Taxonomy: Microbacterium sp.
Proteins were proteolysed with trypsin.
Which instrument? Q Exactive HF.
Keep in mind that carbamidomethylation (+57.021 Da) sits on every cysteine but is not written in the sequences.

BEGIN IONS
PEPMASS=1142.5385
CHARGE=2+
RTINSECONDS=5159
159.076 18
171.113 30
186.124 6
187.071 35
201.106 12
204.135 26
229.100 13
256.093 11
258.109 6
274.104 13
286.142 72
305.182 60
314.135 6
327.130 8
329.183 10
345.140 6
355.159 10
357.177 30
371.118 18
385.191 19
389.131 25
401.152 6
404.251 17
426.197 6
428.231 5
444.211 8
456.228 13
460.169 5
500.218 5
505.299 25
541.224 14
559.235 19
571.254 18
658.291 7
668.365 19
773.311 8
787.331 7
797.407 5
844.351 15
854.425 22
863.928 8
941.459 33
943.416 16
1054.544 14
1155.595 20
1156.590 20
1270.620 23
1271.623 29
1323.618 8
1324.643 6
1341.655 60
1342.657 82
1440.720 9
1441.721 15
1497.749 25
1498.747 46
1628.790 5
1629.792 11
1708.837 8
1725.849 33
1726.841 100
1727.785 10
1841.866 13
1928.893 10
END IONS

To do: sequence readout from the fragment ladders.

With a charge of 2+, the precursor at m/z 1142.5385 amounts to 2283.062 Da as a neutral molecule.

y series from the C-terminal end, starting value H2O + H+ (19.018):
y2 204.135: +185.117 = possibly G + K
y3 305.182: +101.047 = T
y4 404.251: +99.069 = V
y5 505.299: +101.048 = T
y6 668.365: +163.066 = Y
y7 797.407: +129.042 = E
y8 854.425: +57.018 = G
y9 941.459: +87.034 = S
y10 1054.544: +113.085 = L/I
y11 1155.595: +101.051 = T
y12 1270.620: +115.025 = D
y13 1341.655: +71.035 = A
y14 1440.720: +99.065 = V
y15 1497.749: +57.029 = G
y16 1628.790: +131.041 = M
y17 1725.849: +97.059 = P
Final y -> MH+: 558.22 = a stretch of undetermined residues

Take a proton (1.007) as the start and read the b series from the N-terminus:
b2 171.113: +170.106 = possibly A + V, or G + L/I
b3 286.142: +115.029 = D
b4 357.177: +71.035 = A
b5 444.211: +87.034 = S
b6 559.235: +115.024 = D
b8 787.331: +228.096 = possibly D + L/I, or E + V, or M + P, or N + N
b9 844.351: +57.020 = G
b10 943.416: +99.065 = V

The steps fix <170.106>DASDPMGVADTLSGEYTVT<185.117>, where a mass stands for residues that they leave open. L stands for leucine or isoleucine, which have the same mass.

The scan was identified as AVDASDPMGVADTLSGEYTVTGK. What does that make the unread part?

170.106 = AV (calculated 170.106)
185.117 = GK (calculated 185.116)
The peptide's calculated mass is 2283.058 Da.

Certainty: secure, 99%
Ion assignments:
- y2, 204.135
- y3, 305.182
- y4, 404.251
- y5, 505.299
- y6, 668.365
- y7, 797.407
- y8, 854.425
- y9, 941.459
- y10, 1054.544
- y11, 1155.595
- y12, 1270.620
- y13, 1341.655
- y14, 1440.720
- y15, 1497.749
- y16, 1628.790
- y17, 1725.849
- b2, 171.113
- b3, 286.142
- b4, 357.177
- b5, 444.211
- b6, 559.235
- b8, 787.331
- b9, 844.351
- b10, 943.416
- y2-H2O, 186.124
- y13-NH3, 1324.643
- b5-H2O, 426.197
- b6-H2O, 541.224
- a4, 329.183
- AS internal, 159.076
- DA internal, 187.071
- PM-CO internal, 201.106
- PM internal, 229.100
- DAS-H2O internal, 256.093
- DAS internal, 274.104
- PMGV internal, 385.191
- DASD internal, 389.131
- DPMG internal, 401.152
- PMGVA internal, 456.228
- PMGVAD internal, 571.254
- y11 isotope, 1156.590
- y12 isotope, 1271.623
- y13 isotope, 1342.657
- y14 isotope, 1441.721